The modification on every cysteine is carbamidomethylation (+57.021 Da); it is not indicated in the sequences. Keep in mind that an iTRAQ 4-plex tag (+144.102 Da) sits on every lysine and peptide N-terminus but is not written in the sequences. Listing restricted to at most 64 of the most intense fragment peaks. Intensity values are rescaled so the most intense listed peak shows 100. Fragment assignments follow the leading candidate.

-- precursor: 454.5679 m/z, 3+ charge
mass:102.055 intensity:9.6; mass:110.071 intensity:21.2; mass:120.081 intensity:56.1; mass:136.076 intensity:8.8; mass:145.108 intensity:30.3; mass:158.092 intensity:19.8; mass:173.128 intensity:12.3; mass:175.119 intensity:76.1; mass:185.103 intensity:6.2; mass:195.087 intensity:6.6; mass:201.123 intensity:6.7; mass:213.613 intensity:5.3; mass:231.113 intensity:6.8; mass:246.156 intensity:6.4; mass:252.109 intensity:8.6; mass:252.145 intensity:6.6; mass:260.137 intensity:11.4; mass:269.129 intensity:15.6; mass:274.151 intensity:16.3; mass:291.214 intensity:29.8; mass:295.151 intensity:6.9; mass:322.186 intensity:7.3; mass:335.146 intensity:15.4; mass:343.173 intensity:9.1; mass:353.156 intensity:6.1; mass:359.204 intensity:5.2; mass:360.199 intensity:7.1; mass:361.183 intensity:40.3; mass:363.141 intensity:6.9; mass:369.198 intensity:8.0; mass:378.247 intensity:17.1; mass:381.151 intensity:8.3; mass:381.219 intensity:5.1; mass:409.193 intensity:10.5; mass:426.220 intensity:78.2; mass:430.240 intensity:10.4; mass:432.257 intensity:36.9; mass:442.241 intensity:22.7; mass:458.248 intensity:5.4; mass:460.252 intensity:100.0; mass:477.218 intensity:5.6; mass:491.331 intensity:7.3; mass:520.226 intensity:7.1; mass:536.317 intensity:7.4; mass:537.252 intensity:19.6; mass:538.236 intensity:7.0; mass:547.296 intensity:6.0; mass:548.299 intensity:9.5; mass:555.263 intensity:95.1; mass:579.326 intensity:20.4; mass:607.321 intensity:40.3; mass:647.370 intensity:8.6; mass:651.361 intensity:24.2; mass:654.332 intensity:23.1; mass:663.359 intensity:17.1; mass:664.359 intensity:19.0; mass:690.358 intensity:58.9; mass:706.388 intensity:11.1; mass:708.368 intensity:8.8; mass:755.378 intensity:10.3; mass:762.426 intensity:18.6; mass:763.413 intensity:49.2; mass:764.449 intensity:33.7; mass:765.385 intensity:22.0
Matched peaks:
| m/z | ion |
|---|---|
| 175.119 | y1+ +R |
| 369.198 | y3+ +GH |
| 185.103 | y3++ |
| 426.220 | y4+ +G |
| 213.613 | y4++ |
| 555.263 | y5+ +E |
| 654.332 | y6+ +V |
| 755.378 | y7+ +T |
| 274.151 | b1+ +E |
| 361.183 | b2+ +S |
| 460.252 | b3+ +V |
| 607.321 | b4+ +F |
| 708.368 | b5+ +T |
| 158.092 | y1-NH3+ |
| 295.151 | y2-NH3+ |
| 409.193 | y4-NH3+ |
| 537.252 | y5-H2O+ |
| 538.236 | y5-NH3+ |
| 269.129 | y5-H2O++ |
| 343.173 | b2-H2O+ |
| 442.241 | b3-H2O+ |
| 690.358 | b5-H2O+ |
| 246.156 | a1+ |
| 432.257 | a3+ |
| 579.326 | a4+ |
| 173.128 | int(TV-CO) |
| 195.087 | int(GH) |
| 201.123 | int(TV) |
| 252.109 | int(GGH) |
| 381.151 | int(EGGH) |
| 102.055 | imm. E |
| 110.071 | imm. H |
| 120.081 | imm. F |
| 145.108 | cleaved tag |
Candidate: ESVFTVEGGHR [almost certain]
Formula: C56[13C]3H92N17[15N]O19 | Theoretical neutral mass: 1360.6857 Da | Bonds covered: 9 of 10 | Source protein: Prohibitin-2 (Phb2, O35129) | Taxon: Mus musculus

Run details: Species: Mus musculus. Sample conditions: material: sperm; itraq mix: Cmtm4 knockout and wild type. Proteins were cut into peptides with trypsin. MS used: Q Exactive.